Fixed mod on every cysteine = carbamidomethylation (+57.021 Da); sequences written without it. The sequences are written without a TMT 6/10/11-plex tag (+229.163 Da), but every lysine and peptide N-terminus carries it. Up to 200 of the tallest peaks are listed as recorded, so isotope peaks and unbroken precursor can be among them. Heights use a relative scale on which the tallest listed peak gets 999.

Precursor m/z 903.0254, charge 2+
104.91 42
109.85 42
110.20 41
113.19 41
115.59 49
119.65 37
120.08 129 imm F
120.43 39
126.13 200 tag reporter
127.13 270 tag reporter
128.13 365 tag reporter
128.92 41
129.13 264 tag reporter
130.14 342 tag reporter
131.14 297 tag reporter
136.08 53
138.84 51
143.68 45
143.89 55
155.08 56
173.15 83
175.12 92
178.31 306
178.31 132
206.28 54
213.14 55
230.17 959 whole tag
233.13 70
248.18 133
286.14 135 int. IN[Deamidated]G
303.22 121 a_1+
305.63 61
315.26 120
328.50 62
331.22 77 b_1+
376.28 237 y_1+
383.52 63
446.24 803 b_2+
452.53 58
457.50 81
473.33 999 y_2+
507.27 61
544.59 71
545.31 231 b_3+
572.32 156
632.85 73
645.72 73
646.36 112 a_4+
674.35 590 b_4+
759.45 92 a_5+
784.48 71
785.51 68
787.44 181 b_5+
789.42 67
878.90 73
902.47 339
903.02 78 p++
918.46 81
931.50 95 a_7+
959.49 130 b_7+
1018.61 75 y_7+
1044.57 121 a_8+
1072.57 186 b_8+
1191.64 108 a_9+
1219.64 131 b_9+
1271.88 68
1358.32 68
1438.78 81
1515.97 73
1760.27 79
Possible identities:
1) TDVEIN[Deamidated]GLFIPK: 0.90
Elemental formula: C78[13C]8H139N15[15N]2O24
Mass error: -1.4 ppm
Backbone bonds with an ion: 10 of 11
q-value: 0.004
Protein: Cytochrome P450 3A13 (Cyp3a13, Q64464)
Protein's organism: Mus musculus
Measured neutral mass: 1804.036 Da
Order not shown by the fragments: N6-G7

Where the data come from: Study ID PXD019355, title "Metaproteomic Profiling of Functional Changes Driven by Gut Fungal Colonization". The material is from Mus musculus. Sample conditions: material: jejunal tissue. Proteolytic enzyme: trypsin. Measured on Orbitrap Fusion Lumos (HCD).